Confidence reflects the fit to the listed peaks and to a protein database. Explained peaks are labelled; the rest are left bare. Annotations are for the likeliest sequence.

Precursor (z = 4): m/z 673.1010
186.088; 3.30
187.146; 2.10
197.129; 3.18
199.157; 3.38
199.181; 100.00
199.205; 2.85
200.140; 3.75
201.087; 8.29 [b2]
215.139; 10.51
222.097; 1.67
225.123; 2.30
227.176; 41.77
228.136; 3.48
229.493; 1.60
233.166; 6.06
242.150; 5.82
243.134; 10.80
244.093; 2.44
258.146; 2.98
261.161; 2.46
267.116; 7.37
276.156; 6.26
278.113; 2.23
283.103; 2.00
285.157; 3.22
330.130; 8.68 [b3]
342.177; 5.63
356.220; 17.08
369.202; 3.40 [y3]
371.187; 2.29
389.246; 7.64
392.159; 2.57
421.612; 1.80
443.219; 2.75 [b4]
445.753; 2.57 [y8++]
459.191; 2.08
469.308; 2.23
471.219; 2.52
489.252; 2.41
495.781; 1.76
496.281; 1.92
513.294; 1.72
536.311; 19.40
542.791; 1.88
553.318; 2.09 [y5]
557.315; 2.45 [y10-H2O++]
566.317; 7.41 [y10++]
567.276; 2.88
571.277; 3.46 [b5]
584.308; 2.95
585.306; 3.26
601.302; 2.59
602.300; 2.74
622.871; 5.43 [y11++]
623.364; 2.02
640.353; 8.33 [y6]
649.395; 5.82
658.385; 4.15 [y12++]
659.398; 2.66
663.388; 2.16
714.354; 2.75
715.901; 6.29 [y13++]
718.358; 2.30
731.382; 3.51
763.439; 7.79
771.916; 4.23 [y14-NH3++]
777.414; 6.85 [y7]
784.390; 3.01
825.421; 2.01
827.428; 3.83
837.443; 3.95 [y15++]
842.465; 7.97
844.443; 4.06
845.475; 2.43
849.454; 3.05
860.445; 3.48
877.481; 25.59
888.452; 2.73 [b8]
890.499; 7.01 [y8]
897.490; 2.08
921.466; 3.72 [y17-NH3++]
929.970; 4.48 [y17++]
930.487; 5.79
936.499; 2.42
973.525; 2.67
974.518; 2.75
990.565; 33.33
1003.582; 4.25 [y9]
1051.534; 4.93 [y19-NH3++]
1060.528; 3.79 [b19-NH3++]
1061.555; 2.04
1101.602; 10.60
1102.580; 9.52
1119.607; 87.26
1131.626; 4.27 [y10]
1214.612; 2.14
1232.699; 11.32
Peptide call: AEELQFIGQNEDALQILHSAIGHR (prob. 0.99)
Calculated mass: 2688.3620 Da; Cleavages seen: 17 of 23; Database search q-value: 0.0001; Precursor neutral mass: 2688.375 Da; Order taken from the database: A1-E2, F6-I7, N10-E11, A20-I21, G22-R24
Further peaks fit a co-eluting peptide: IIELNNIFLEK/2 at m/z 673.39, with b2 227.176, y2 276.156, b3 356.220, y4 536.311, y5 649.395, y6 763.439, y7 877.481, y8 990.565, y9 1119.607, y10 1232.699

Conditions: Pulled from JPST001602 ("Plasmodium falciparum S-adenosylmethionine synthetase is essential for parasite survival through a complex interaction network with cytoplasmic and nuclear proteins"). Experimental condition: organism: Plasmodium falciparum; strain: NF54; extract: streptavidin pull-down of biotinylated proteins; method: nanoLC-MS/MS Orbitrap Exploris 480 DDA positive mode. The digesting enzyme was trypsin. Fragmentation type: HCD.